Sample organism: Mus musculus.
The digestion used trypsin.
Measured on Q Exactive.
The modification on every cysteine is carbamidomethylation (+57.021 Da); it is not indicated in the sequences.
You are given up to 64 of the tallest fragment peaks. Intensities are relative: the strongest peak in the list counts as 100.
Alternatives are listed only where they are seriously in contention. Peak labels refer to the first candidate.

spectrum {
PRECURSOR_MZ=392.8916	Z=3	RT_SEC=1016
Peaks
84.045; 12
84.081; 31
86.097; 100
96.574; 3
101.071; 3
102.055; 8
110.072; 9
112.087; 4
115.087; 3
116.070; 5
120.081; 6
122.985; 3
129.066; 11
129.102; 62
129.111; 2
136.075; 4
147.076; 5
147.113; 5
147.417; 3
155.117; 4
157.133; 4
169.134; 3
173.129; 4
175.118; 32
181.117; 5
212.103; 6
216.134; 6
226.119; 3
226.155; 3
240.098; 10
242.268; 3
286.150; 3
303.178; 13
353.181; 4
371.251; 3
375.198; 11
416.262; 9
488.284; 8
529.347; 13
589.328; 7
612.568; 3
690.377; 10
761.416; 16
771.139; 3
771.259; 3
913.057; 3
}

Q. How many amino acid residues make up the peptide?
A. Peptide length = 11 residues.

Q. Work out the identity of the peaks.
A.
| m/z | ion |
|---|---|
| 175.118 | y1 |
| 375.198 | y3 |
| 488.284 | y4 |
| 589.328 | y5 |
| 690.377 | y6 |
| 761.416 | y7 |
| 286.150 | y2-H2O |
| 173.129 | a2 |
| 216.134 | internal SK |
| 84.045 | imm(E-H2O) |
| 84.081 | imm(K-NH3) |
| 86.097 | imm(L/I) |
| 102.055 | imm(E) |
| 112.087 | imm(R-NH3) |

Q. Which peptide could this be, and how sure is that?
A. LSSKATTLAER [firm, 99%]

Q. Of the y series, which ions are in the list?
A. y1, y3, y4, y5, y6 and y7.

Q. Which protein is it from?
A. Serpin H1 (Serpinh1, P19324), residues 35 to 45.

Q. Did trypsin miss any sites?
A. The peptide has 1, after K4.